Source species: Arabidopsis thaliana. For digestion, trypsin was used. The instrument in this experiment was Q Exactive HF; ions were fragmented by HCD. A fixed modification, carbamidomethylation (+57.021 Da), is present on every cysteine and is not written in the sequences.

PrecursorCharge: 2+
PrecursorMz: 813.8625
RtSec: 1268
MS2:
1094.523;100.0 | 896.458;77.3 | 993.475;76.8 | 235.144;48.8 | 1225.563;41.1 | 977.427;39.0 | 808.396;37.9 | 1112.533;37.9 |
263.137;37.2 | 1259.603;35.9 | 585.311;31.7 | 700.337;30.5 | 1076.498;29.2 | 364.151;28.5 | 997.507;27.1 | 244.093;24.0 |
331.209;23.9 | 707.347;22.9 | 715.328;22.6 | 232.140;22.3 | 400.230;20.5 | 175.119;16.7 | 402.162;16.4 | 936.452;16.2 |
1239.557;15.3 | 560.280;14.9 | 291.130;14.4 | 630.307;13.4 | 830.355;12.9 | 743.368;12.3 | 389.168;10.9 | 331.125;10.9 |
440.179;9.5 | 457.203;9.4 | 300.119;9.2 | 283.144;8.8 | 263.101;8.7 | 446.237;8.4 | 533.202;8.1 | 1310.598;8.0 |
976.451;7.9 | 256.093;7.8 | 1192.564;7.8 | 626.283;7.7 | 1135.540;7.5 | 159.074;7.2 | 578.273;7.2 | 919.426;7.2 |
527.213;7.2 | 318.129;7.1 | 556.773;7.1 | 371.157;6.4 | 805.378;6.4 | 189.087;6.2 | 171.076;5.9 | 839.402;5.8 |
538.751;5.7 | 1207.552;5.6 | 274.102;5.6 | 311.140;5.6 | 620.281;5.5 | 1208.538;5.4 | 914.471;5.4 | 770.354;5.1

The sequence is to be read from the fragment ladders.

The precursor appears at m/z 813.8625 with charge 2+; its neutral mass is 1625.710 Da.

y ions read from the C-terminal end; the starting point is water plus a proton (19.018):
y1 175.119: +156.101 = R
y2 232.140: +57.021 = G
y3 331.209: +99.069 = V
y4 446.237: +115.028 = D
y5 560.280: +114.043 = N
y6 707.347: +147.067 = F
y7 808.396: +101.049 = T
y8 936.452: +128.056 = Q
y9 993.475: +57.023 = G
y10 1094.523: +101.048 = T
y11 1225.563: +131.040 = M
End of the y ladder to MH+: 401.15 = an unassigned stretch

b series, read from the N-terminus, beginning at a proton (1.007):
b2 159.074: +158.067 = a gap (could be A + S, or G + T, in either order)
b3 274.102: +115.028 = D
b4 402.162: +128.060 = Q
b5 533.202: +131.040 = M

Partial sequence: (158.067 Da)DQMTGQTFNDVGR.

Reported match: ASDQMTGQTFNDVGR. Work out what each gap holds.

Gap 158.067 -> AS (158.069)
Peptide mass: 1625.710 Da (calculated).

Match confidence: very strong
Fragment annotation: 159.07 b2; 175.12 y1; 232.14 y2; 244.09 internal DQ; 256.09 b3-H2O; 274.10 b3; 331.13 internal SDQ; 331.21 y3; 402.16 b4; 446.24 y4; 533.20 b5; 560.28 y5; 707.35 y6; 808.40 y7; 919.43 y8-NH3; 936.45 y8; 976.45 y9-NH3; 993.48 y9; 1094.52 y10; 1207.55 y11-H2O; 1208.54 y11-NH3; 1225.56 y11